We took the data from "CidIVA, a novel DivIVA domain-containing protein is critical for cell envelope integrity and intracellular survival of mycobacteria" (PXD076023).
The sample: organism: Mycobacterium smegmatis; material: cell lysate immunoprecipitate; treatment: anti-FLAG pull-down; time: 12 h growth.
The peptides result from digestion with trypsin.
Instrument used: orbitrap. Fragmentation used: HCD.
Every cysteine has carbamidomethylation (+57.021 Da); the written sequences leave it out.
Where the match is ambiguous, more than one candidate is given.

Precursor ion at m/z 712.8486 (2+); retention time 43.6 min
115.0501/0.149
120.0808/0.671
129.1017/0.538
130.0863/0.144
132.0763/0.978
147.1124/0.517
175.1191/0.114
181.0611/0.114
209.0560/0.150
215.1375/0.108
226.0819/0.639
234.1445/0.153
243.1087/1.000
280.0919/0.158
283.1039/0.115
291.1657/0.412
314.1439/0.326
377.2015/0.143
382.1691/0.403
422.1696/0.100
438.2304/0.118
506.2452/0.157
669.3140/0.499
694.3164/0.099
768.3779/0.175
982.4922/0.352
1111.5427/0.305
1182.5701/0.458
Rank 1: NQAETLVYQ[Deamidated]TEK
Conf.: 99%
Modifications: deamidation on Q9
Formula: C61H97N15O24
Mass error: -0.3 ppm
Measured neutral mass: 1423.683 Da
Order taken from the database: N1-Q2, T5-L6, T10-E11
Labelled peaks:
147.1124 y1
377.2015 y3
506.2452 y4
669.3140 y5
768.3779 y6
982.4922 y8
1111.5427 y9
1182.5701 y10
243.1087 b2
314.1439 b3
129.1017 y1-H2O
130.0863 y1-NH3
226.0819 b2-NH3
215.1375 int(TL)